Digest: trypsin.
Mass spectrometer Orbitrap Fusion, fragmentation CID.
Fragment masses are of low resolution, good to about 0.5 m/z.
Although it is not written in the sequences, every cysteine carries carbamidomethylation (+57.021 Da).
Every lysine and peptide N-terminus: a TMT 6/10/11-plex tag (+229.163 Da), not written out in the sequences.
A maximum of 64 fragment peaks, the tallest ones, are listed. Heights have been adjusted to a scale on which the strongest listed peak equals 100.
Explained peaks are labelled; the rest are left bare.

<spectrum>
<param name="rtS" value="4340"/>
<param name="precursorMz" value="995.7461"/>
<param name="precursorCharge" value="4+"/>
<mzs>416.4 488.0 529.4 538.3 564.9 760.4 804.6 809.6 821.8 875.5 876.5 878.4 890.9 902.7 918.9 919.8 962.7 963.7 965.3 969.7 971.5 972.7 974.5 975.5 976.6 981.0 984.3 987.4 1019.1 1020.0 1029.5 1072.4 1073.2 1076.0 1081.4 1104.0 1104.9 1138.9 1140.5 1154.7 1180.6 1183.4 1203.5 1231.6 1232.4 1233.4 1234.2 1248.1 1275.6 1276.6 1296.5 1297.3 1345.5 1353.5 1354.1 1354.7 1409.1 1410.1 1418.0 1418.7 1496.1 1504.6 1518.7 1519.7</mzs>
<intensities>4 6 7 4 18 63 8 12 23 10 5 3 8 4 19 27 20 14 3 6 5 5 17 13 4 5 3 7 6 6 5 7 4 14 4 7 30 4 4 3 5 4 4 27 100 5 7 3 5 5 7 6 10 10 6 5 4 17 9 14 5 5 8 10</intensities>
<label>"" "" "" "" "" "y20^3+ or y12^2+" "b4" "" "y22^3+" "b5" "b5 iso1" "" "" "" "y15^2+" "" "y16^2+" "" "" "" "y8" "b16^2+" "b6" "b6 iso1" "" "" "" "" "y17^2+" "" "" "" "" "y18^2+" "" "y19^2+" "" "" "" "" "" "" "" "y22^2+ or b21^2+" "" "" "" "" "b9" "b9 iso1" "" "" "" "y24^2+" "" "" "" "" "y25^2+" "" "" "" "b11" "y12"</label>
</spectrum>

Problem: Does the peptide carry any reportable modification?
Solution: The answer is no.

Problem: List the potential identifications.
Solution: LQFWAVTAENEPSAGLLSGYPFQCLGFTPEHQR
Match confidence: firm

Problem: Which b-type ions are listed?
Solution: b4, b5, b6, b9, b11 and b16.

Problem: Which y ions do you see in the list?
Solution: y8, y12, y15, y16, y17, y18, y19, y22, y24 and y25.

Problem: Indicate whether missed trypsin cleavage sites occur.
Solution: None.

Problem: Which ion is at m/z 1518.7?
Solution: The m/z 1518.7 peak is b11, meaning the first 11 residues (LQFWAVTAENE), charge 1+.